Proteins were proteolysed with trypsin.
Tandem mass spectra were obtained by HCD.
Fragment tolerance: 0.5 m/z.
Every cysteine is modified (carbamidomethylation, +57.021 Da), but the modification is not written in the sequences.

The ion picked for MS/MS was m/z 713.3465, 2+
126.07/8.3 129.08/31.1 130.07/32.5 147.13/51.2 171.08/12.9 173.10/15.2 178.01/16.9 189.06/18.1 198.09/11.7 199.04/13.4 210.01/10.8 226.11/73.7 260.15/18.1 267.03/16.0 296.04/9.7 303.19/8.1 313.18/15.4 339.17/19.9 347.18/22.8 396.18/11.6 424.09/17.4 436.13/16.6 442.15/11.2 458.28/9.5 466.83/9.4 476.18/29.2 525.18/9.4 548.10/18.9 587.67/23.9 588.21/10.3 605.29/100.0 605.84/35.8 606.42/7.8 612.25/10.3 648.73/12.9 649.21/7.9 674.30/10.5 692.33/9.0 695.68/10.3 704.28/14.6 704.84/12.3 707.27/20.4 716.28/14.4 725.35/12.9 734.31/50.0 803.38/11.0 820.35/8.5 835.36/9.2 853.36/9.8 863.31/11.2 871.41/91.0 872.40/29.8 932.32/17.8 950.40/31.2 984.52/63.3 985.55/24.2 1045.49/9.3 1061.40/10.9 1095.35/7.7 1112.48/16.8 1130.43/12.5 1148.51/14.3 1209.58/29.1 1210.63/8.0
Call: ESPQLHEEESLK, 0.99
Modifications: none | Elemental formula: C60H96N16O24 | Error: +0.1 ppm | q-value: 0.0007 | Measured neutral mass: 1424.678 Da | Order not fixed by the main ion series: none
Fragment matches:
y1	147.13
y2	260.15
y3	347.18
y4	476.18
y5	605.29
y6	734.31
y7	871.41
y8	984.52
y9	1112.48
y10	1209.58
y11++	649.21
b4	442.15
b6	692.33
b8	950.40
y1-H2O	129.08
y1-NH3	130.07
y4-H2O	458.28
y5-NH3	588.21
y6-H2O	716.28
y7-H2O	853.36
y9-NH3	1095.35
b2-H2O	199.04
b3-H2O	296.04
b4-H2O	424.09
b6-H2O	674.30
b7-H2O	803.38
b8-H2O	932.32
b9-H2O	1061.40
b10-H2O	1148.51
a2	189.06
precursor-H2O++	704.28
y7 iso1	872.40
y8 iso1	985.55
y10 iso1	1210.63